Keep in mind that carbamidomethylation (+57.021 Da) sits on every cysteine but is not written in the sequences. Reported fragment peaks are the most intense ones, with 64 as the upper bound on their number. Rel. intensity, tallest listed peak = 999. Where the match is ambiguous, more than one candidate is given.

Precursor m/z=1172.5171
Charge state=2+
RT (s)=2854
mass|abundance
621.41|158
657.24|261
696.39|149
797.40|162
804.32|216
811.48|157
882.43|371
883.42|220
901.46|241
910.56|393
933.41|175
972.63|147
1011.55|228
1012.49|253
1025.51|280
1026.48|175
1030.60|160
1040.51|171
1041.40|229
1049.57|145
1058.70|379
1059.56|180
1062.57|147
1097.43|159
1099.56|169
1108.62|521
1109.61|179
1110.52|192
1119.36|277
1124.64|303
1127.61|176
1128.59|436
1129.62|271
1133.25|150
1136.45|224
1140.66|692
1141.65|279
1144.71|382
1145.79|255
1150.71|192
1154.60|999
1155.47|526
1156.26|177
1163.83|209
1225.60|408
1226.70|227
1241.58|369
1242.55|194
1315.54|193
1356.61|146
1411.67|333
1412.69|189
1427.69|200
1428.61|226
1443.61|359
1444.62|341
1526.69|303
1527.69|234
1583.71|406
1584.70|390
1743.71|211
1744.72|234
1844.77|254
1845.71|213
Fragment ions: 621.41 [y5], 882.43 [y7], 883.42 [y7 isotope], 933.41 [b9], 972.63 [y17^2], 1011.55 [y8], 1049.57 [y19-18^2], 1058.70 [y19^2], 1119.36 [b11], 1124.64 [y9], 1163.83 [precursor-18^2], 1225.60 [y10], 1226.70 [y10 isotope], 1315.54 [b13-18], 1411.67 [y12], 1412.69 [y12 isotope], 1526.69 [y13], 1527.69 [y13 isotope], 1583.71 [y14], 1584.70 [y14 isotope], 1743.71 [y15], 1744.72 [y15 isotope], 1844.77 [y16], 1845.71 [y16 isotope]
What it could be: {"EVGDVTCGN(deam)GETLENFLM(ox)VDK": "98%"}
PTMs: deamidation on N9 and oxidation on M18
Molecular formula: C97H154N24O39S2
Theoretical neutral mass: 2343.0246 Da
Matched intensity: 36%
Backbone bonds with an ion: 12 of 20
Neutral mass: 2343.020 Da
Order not fixed by the main ion series: E1-V2, G3-D4, G10-E11, N15-F16, L17-K21

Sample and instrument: Recorded for this sample: run type: standard; material: synthetic tryptic peptide pool. The instrument was Orbitrap Fusion ETD, and the fragmentation method was CID. Expect fragment mass errors of up to 0.5 m/z. Origin: chemical peptide synthesis.